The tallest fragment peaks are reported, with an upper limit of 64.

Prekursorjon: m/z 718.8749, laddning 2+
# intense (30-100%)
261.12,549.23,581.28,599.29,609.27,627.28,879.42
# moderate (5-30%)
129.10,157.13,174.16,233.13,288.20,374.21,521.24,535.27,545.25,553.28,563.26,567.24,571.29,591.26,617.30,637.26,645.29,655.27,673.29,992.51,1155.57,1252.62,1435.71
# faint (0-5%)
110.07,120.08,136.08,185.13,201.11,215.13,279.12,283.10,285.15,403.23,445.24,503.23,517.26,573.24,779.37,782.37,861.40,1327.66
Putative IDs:
  AIPYIPTYDDLR: 0.99
Precursor mass error: +0.4 ppm; Explained intensity: 28%; Backbone bonds with an ion: 7 of 11; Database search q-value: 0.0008; Order taken from the database: A1-I2, T7-D9, L11-R12
Fragment annotation: imm(Y) 136.08 | a2 157.13 | b2 185.13 | y2 288.20 | int. IPY 374.21 | y3 403.23 | b4 445.24 | y6 782.37 | y7-H2O 861.40 | y7 879.42 | y8 992.51 | y9 1155.57 | y10 1252.62

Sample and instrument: The digestion used trypsin.